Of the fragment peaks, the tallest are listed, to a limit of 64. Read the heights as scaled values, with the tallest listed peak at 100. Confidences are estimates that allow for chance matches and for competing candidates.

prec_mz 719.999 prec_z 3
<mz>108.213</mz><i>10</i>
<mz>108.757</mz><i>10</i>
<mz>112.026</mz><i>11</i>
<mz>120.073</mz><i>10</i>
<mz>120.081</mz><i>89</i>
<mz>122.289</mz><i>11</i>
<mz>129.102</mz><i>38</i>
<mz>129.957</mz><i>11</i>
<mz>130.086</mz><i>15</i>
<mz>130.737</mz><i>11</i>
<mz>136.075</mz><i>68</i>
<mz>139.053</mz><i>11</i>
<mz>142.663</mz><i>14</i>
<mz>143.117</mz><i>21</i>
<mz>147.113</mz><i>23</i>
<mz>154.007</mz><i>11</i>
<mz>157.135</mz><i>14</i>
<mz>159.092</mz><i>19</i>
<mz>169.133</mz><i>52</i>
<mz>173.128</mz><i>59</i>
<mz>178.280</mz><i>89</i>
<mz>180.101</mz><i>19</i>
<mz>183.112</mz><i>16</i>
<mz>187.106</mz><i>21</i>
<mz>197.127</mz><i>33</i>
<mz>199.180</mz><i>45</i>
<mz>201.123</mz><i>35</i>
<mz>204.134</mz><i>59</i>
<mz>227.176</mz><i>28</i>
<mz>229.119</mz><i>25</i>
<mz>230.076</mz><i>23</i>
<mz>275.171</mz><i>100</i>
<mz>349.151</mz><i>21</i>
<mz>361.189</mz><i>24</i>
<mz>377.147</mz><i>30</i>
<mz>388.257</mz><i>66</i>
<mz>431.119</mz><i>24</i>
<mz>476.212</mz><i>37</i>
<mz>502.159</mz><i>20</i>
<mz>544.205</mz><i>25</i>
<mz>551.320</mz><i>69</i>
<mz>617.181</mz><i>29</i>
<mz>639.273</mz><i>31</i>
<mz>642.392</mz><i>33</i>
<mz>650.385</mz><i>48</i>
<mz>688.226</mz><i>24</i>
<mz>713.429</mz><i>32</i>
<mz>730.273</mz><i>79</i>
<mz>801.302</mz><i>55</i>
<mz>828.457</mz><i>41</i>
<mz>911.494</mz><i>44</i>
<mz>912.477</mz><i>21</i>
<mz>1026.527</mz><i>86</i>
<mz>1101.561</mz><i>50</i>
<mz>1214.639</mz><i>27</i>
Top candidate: IM[+15.9949]N[-17.0265]GEADAMSLDGGFVYIAGK (likely, 70%)
Neutral mass: 2156.975 Da
Assigned peaks: immonium F = 120.081, y1-H2O = 129.102, y1-NH3 = 130.086, immonium Y = 136.075, y1 = 147.113, int. SL-CO = 173.128, int. SL-H2O = 183.112, y2-NH3 = 187.106, b2-CH4SO = 197.127, int. SL = 201.123, y2 = 204.134, int. LD = 229.119, int. DGG = 230.076, y3 = 275.171, int. GGFV = 361.189, int. DGGF = 377.147, y4 = 388.257, b5 = 544.205, y5 = 551.320, y6 = 650.385, b7 = 730.273, b8 = 801.302, y9 = 911.494, y10 = 1026.527

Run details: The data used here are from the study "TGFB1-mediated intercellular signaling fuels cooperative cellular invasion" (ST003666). The sample derives from Homo sapiens. The sample: material: conditioned medium; strain: leader subpopulation. The proteins underwent trypsin digestion. Acquisition: HCD on Thermo Orbitrap Fusion Lumos Tribrid.